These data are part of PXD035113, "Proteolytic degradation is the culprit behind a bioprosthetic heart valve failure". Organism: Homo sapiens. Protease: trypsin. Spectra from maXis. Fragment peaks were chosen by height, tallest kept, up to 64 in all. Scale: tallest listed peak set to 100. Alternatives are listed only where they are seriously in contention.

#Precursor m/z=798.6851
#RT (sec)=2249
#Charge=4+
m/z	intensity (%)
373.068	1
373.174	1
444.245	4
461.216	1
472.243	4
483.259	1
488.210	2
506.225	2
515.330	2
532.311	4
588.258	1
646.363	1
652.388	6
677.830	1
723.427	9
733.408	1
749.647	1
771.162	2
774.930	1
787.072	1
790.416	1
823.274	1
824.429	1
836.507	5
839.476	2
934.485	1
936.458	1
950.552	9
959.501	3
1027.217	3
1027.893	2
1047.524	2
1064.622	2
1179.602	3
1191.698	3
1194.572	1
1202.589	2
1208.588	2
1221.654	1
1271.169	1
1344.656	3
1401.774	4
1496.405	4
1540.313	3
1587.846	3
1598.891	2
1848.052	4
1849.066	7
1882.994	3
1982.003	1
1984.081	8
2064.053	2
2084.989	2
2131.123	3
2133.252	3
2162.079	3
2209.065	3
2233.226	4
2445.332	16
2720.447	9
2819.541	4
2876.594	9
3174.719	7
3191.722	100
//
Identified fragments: 373.174: b4; 444.245: a5; 472.243: b5; 515.330: y4; 652.388: y5; 723.427: y6; 836.507: y7; 839.476: y14^2+; 950.552: y8; 959.501: b9; 1191.698: y10; 1344.656: b12; 1401.774: y24-NH3^2+; 1848.052: y16; 1849.066: y16 iso1; 2233.226: y19; 2445.332: y21; 2720.447: y23; 2819.541: y24; 2876.594: y25; 3191.722: prec
Top hit: LSDGVFKPDTFHGLKNLMQLNLAHNILR
Match confidence: good
Modifications: none
Formula: C144H231N41O39S
Calculated monoisotopic mass: 3190.7074 Da
Mass error: +1.2 ppm
Cleavages seen: 13 of 27
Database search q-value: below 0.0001
Species: Homo sapiens
Precursor neutral mass: 3190.711 Da